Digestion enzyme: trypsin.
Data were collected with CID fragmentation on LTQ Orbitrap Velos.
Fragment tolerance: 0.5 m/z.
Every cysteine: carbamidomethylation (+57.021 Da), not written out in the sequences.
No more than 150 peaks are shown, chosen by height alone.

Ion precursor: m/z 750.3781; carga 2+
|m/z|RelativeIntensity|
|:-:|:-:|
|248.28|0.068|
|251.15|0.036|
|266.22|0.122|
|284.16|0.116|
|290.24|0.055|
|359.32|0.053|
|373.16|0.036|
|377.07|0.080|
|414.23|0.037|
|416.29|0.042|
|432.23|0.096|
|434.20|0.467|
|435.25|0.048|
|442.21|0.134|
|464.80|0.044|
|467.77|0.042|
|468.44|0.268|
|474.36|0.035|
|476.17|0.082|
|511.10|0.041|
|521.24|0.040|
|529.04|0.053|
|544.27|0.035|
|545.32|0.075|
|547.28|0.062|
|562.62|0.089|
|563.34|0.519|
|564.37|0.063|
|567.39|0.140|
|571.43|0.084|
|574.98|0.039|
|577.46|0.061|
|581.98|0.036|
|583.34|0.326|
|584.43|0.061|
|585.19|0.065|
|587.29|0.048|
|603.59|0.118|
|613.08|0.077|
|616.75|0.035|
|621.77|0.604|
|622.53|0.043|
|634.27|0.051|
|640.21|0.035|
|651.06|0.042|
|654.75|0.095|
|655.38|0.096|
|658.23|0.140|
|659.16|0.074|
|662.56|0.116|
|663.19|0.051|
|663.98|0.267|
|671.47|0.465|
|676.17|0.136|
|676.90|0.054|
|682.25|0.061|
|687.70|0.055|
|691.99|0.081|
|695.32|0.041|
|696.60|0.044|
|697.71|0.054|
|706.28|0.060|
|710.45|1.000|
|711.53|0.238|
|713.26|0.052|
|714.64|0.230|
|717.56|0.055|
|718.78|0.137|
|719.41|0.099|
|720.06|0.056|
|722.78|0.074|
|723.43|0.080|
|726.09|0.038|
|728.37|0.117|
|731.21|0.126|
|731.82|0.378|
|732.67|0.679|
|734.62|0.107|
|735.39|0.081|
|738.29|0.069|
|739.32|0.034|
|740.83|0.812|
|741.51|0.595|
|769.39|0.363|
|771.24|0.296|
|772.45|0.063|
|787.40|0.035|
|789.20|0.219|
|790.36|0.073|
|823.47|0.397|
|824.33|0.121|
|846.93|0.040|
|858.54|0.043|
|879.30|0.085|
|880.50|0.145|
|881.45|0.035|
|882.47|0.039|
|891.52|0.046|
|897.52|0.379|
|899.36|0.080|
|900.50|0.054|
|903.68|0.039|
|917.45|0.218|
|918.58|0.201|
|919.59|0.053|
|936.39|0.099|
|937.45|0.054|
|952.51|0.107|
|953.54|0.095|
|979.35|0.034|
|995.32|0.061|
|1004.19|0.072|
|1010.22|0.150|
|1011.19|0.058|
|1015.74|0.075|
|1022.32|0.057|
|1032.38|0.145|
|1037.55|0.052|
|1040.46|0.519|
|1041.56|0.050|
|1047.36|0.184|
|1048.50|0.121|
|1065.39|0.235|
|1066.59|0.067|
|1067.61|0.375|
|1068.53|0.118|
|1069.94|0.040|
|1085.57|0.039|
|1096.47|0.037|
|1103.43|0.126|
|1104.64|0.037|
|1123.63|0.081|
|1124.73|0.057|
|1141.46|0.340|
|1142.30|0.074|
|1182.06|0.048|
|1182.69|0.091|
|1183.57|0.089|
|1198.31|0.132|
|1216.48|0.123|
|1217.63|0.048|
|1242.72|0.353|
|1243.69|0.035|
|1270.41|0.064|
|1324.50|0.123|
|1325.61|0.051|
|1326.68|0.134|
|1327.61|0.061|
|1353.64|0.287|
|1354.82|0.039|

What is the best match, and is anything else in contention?
SAVTTE(me)QWDAIHK
Confidence: fairly confident

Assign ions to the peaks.
621.77 is y10^2; 741.51 is p-18^2; 1040.46 is y8; 671.47 is y11^2; 897.52 is y7; 769.39 is y6; 1242.72 is y10; 1141.46 is y9; 583.34 is y5; 1353.64 is b12; 468.44 is y4; 917.45 is b8; 880.50 is y7-17; 1032.38 is b9; 442.21 is b5-18; 1103.43 is b10; 731.21 is b7; 1216.48 is b11; 266.22 is y2-18; 284.16 is y2; 432.23 is a5; 571.43 is y9^2; 1123.63 is y9-18; 899.36 is b8-18; 1142.30 is y9 iso1; 584.43 is y5 iso1; 1124.73 is y9-18 iso1; 359.32 is b4; 713.26 is b7-18; 1041.56 is y8 iso1; 1217.63 is b11 iso1; 1354.82 is b12 iso1; 1085.57 is b10-18; 881.45 is y7-17 iso1; 1243.69 is y10 iso1

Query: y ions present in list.
y2, y4, y5, y6, y7, y8, y9, y10 and y11.

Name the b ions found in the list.
b4, b7, b8, b9, b10, b11 and b12.

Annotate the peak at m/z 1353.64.
m/z 1353.64 is identified as b12, representing the first 12 residues (SAVTTEQWDAIH), charge 1+.

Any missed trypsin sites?
None were missed.